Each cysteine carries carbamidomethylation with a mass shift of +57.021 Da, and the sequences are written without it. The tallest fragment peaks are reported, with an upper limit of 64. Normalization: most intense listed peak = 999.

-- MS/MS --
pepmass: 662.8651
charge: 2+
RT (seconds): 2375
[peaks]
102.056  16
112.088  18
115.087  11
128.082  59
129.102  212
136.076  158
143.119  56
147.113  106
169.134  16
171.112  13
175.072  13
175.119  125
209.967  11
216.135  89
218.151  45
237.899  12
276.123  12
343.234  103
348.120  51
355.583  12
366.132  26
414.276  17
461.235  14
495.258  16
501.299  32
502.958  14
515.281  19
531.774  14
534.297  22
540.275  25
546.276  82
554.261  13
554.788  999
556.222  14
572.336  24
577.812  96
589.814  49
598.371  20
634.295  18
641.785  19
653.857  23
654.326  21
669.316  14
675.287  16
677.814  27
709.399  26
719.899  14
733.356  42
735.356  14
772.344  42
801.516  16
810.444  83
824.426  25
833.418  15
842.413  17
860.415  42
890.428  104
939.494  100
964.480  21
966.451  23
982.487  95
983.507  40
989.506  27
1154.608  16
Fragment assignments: 102.056 immonium E, 129.102 y1-H2O, 143.119 a2, 147.113 y1, 171.112 b2, 343.234 y3, 414.276 y4, 461.235 y9-H2O++, 501.299 y5, 515.281 b5, 531.774 b11-NH3++, 534.297 y10++, 540.275 b11++, 572.336 y6, 577.812 y11++, 589.814 b12++, 653.857 parent-H2O++, 709.399 y7, 810.444 y8, 824.426 b8, 939.494 y9, 964.480 b10-H2O, 982.487 b10, 1154.608 y11
Match: GLSKETHASAPVK (prob. 0.99)
Molecular formula: C57H97N17O19; Bond coverage: 11 of 12; From protein: Hexokinase-2 (HK2, P52789); Location: 498-510; Protein's organism: Homo sapiens; Precursor neutral mass: 1323.716 Da

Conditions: Species sampled: Homo sapiens. HLA class I complexes immunoaffinity purified from cells, peptides eluted; some samples SILAC labelled or SCX fractionated; LC-MS/MS on Q Exactive. These are HCD spectra.